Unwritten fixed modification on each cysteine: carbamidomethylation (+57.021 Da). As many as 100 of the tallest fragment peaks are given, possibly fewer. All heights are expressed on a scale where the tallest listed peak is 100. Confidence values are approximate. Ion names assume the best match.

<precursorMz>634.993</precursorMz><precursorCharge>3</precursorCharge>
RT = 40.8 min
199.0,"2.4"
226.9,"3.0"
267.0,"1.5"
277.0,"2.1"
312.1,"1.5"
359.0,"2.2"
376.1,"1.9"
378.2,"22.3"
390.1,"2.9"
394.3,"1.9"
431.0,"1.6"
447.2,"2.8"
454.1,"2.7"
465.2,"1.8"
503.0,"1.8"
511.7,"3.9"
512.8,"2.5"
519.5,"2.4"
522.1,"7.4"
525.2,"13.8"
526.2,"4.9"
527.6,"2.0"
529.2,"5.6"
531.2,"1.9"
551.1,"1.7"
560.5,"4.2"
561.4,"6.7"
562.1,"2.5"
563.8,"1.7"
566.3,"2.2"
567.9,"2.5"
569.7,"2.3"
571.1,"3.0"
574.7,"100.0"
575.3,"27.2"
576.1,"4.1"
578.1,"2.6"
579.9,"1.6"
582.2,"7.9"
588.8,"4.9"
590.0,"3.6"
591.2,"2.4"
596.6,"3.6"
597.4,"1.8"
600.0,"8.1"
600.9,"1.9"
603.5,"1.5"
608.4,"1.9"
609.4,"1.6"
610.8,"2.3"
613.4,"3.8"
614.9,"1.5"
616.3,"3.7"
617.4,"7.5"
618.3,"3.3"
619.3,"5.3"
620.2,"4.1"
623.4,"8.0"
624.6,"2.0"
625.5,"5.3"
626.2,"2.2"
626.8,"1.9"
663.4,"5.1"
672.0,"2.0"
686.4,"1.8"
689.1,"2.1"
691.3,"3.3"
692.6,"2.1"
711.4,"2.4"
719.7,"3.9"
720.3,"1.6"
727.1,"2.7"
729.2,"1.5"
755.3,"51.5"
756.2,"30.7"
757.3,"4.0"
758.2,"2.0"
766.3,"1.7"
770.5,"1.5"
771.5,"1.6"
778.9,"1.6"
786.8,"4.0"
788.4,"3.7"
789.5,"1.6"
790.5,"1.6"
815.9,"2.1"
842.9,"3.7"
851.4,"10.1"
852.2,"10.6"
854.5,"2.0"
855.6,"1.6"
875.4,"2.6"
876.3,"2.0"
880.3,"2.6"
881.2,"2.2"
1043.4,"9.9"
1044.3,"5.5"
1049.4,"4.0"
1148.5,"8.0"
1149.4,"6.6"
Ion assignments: 529.2 -> y5 | 755.3 -> y7 | 378.2 -> y7^2+ | 854.5 -> y8 | 511.7 -> y10^2+ | 588.8 -> y12^2+ | 851.4 -> y17^2+ | 1049.4 -> b11 | 525.2 -> b11^2+ | 1148.5 -> b12 | 574.7 -> b12^2+ | 623.4 -> b13^2+ | 756.2 -> y7 isotope | 1149.4 -> b12 isotope
Sequence: N[+0.9840]SARPEAPGPAVPEPASVR (0.75)
Precursor neutral mass: 1901.957 Da

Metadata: Proteins were proteolysed with trypsin. The method of fragmentation was CID. Low-resolution MS/MS; allow 0.5 m/z on fragment masses.